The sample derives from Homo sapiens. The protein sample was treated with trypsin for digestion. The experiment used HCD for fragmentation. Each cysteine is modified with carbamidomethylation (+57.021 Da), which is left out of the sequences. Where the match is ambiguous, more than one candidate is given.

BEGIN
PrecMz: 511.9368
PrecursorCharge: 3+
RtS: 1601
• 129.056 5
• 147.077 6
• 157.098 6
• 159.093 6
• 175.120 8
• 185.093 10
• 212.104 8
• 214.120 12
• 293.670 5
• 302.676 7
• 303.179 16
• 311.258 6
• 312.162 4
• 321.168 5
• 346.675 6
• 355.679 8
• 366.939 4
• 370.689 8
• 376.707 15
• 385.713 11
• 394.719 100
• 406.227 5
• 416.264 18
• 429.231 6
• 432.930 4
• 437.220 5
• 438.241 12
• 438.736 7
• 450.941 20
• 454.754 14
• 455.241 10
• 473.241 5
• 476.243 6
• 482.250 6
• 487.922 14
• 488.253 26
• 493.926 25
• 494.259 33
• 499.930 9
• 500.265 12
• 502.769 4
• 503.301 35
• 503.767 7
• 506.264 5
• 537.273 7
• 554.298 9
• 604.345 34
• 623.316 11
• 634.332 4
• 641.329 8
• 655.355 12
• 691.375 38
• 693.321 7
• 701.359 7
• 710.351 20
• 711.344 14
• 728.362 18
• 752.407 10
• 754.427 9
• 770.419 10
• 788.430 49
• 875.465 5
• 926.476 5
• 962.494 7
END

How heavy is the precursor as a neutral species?
First m/z − 1.00728, then × 3: 1532.789 Da.

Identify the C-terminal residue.
It is arginine (R).

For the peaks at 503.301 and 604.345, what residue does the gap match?
The gap amounts to 101.044; the matching residue is threonine (T) at residue mass 101.048.

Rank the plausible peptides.
VNGTTVSSPSTSLQR
Match probability: 99%

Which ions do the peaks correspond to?
y7^2 = 394.719; y7 = 788.430; y6 = 691.375; y4 = 503.301; y5 = 604.345; y3 = 416.264; b8-H2O = 728.362; y2 = 303.179; b2 = 214.120; y7-H2O^2 = 385.713; int(SP) = 185.093; y7-H2O = 770.419; b6-H2O = 554.298; y1 = 175.120; b7-H2O = 641.329; y9 = 962.494; y5^2 = 302.676; y8-H2O^2 = 429.231; int(SP-CO) = 157.098; y8 = 875.465; y5-H2O^2 = 293.670; b5 = 473.241; prec-NH3^3 = 506.264

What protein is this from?
Dystrophin (DMD, P11532), residues 3606 to 3620.

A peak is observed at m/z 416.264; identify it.
The identity of the m/z 416.264 peak is y3: the last 3 residues (LQR), charge 1+.

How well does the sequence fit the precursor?
By calculation the m/z is 511.9338, which means an error of +5.9 ppm.